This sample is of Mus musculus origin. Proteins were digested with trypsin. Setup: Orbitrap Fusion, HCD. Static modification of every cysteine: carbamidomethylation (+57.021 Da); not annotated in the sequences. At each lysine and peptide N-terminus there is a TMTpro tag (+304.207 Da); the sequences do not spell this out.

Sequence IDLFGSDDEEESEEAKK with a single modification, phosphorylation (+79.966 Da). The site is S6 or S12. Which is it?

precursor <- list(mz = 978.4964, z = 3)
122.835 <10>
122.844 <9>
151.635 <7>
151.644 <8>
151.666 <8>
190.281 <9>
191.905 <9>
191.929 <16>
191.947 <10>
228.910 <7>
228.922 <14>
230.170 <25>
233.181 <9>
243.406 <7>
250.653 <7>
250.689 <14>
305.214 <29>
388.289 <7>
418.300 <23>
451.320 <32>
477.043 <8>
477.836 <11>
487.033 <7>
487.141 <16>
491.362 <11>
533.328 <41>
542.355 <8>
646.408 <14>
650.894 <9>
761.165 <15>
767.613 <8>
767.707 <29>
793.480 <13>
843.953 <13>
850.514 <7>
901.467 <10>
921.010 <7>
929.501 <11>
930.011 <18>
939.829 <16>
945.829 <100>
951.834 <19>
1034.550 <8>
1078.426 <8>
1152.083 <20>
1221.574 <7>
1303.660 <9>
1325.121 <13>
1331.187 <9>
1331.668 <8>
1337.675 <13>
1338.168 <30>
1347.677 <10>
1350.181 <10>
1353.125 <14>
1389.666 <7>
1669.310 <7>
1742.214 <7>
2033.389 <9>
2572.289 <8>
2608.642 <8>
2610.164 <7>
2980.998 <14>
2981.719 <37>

Site: S6. Peptide: IDLFGS(ph)DDEEESEEAKK. y9++ at 843.953 and y10++ at 901.467 can be matched with the modification on S6, but not with it on S12.

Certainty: 0.98
Ions assigned: y1 at 451.320, y3++ at 477.836, y4++ at 542.355, y9++ at 843.953, y10++ at 901.467, b1 at 418.300, b2 at 533.328, b3 at 646.408, b4 at 793.480, b5 at 850.514, y15-H3PO4++ at 1152.083, b7-H3PO4 at 1034.550, precursor-H3PO4+++ at 945.829, cleaved tag at 305.214